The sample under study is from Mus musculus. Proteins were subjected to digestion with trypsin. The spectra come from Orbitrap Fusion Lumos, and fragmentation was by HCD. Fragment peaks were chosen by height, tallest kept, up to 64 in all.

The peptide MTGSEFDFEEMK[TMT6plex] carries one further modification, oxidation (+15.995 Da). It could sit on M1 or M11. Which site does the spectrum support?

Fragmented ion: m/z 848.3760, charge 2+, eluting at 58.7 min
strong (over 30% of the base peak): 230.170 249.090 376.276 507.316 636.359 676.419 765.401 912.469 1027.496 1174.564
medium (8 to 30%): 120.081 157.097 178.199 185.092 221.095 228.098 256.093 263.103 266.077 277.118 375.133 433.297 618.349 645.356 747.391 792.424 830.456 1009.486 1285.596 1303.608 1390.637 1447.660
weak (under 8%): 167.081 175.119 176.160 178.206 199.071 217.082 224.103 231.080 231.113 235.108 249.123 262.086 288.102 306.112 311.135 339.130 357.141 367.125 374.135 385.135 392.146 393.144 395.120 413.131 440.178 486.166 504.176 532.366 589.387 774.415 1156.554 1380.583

Putting the modification on M1 matches y2+ at 507.316, y3+ at 636.359 and y5+ at 912.469; putting it on M11 does not. Modified at M1: M[Oxidation]TGSEFDFEEMK[TMT6plex].

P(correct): 99%
Marked peaks:
- F immonium, 120.081
- b2-CH4SO+, 185.092
- int SE-H2O, 199.071
- int SE, 217.082
- a2+, 221.095
- cleaved tag, 230.170
- b2-H2O+, 231.080
- int FD-CO, 235.108
- b2+, 249.090
- int EF-CO, 249.123
- int FD, 263.103
- int EF, 277.118
- b3-H2O+, 288.102
- b3+, 306.112
- int EFD-H2O, 374.135
- b4-H2O+, 375.133
- y1+, 376.276
- int EFD, 392.146
- b4+, 393.144
- b5-H2O+, 504.176
- y2+, 507.316
- y3-H2O+, 618.349
- y3+, 636.359
- y4-H2O+, 747.391
- y4+, 765.401
- y5+, 912.469
- y6-H2O+, 1009.486
- y6+, 1027.496
- y7-H2O+, 1156.554
- y7+, 1174.564
- y8-H2O+, 1285.596
- y8+, 1303.608
- y9+, 1390.637
- y10+, 1447.660